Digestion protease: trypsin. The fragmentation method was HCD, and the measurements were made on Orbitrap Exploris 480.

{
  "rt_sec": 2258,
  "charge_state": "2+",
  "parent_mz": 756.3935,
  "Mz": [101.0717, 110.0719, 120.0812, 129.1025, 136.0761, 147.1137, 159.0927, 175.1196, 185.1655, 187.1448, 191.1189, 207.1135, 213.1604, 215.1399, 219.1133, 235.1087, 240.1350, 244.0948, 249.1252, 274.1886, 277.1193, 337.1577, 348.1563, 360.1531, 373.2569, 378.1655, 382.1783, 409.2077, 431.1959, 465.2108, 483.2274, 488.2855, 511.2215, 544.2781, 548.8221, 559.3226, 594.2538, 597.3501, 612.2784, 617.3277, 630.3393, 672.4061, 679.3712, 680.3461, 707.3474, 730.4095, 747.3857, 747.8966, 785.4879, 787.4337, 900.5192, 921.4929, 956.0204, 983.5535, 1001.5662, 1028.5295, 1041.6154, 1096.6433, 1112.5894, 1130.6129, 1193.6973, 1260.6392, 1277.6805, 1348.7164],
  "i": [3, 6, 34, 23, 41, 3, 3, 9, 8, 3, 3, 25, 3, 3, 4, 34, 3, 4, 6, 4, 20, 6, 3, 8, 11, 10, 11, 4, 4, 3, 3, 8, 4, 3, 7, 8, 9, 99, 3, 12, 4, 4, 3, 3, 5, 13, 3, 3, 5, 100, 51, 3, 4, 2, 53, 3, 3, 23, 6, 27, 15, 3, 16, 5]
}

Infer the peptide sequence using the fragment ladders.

Converting the precursor at m/z 756.3935 (2+) to neutral mass gives 1510.772 Da.

y ladder (C-terminus first), start = water + proton (19.018):
y1 175.1196: +156.1018 = R
y2 274.1886: +99.0690 = V
y3 373.2569: +99.0683 = V
y4 488.2855: +115.0286 = D
y5 617.3277: +129.0422 = E
y6 730.4095: +113.0818 = L/I
y7 787.4337: +57.0242 = G
y8 900.5192: +113.0855 = L/I
y9 1001.5662: +101.0470 = T
y10 1130.6129: +129.0467 = E
y11 1277.6805: +147.0676 = F
y12 1348.7164: +71.0359 = A
From the end of the y ladder to the whole peptide (MH+): 163.06 = Y

The b-ion series, read from the N-terminus, with a start of 1.007 (one proton):
b2 235.1087: +234.1014 = tentatively A + Y, or F + S, or H + P, order unknown
b3 382.1783: +147.0696 = F
b4 511.2215: +129.0432 = E

Assigned peptide YAFETIGLEDVVR, theoretical mass 1510.767 Da. Note that the steps do not separate L from I.

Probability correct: 0.99
Ion assignments: y1 (175.1196); y2 (274.1886); y3 (373.2569); y4 (488.2855); y5 (617.3277); y6 (730.4095); y7 (787.4337); y8 (900.5192); y9 (1001.5662); y10 (1130.6129); y11 (1277.6805); y12 (1348.7164); b2 (235.1087); b3 (382.1783); b4 (511.2215); y9-H2O (983.5535); y10-H2O (1112.5894); y11-H2O^2+ (630.3393); b5-H2O (594.2538); b6-H2O (707.3474); a2 (207.1135); a4 (483.2274); prec-H2O^2+ (747.3857); internal-TI-CO (187.1448); internal-AF-CO (191.1189); internal-TI (215.1399); internal-AF (219.1133); internal-FE-CO (249.1252); internal-FE (277.1193); internal-AFE (348.1563); internal-FET (378.1655); imm F (120.0812); imm Y (136.0761)
Probable second peptide in the scan: GVYPPVDILPSLSR/2 at m/z 756.93, with y5 (559.3226); y6 (672.4061); y7 (785.4879); y10 (1096.6433); y11 (1193.6973)